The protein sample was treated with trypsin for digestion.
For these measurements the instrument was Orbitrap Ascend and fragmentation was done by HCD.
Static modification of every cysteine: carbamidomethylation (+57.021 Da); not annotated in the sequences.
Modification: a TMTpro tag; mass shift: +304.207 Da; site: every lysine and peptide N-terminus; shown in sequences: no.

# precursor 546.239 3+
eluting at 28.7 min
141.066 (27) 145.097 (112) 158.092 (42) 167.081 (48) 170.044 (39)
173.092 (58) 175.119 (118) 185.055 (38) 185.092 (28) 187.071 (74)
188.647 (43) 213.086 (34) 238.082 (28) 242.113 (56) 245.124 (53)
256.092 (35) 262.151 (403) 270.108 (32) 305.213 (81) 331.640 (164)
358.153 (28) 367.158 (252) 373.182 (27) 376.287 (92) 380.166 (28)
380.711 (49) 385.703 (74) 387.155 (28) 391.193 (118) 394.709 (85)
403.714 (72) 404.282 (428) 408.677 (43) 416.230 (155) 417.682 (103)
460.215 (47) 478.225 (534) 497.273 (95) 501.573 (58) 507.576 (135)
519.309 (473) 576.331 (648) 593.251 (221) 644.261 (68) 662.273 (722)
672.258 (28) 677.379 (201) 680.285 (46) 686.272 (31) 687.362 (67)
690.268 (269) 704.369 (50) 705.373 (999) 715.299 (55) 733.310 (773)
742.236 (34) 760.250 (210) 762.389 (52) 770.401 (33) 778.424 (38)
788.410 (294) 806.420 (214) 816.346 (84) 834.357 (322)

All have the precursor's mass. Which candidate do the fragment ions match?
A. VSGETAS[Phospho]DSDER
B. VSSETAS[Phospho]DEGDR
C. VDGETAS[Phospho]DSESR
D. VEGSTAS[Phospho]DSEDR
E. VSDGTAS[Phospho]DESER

The answer is C, VDGETAS[Phospho]DSESR.

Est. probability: 99%
Interpreted peaks: internal-TA-CO 145.10; y1-NH3 158.09; internal-TA 173.09; y1 175.12; internal-GE 187.07; y2-NH3 245.12; y2 262.15; tag ion 305.21; y6-H3PO4++ 331.64; y7-H3PO4++ 367.16; y3-H2O 373.18; a1 376.29; y3 391.19; b1 404.28; y8-H3PO4++ 417.68; y4-H2O 460.22; y4 478.23; b2 519.31; b3 576.33; y5 593.25; y6-H3PO4 662.27; a4 677.38; b4-H2O 687.36; b4 705.37; y7-H3PO4 733.31; y6-H2O 742.24; y6 760.25; a5 778.42; b5-H2O 788.41; b5 806.42; y8-H3PO4 834.36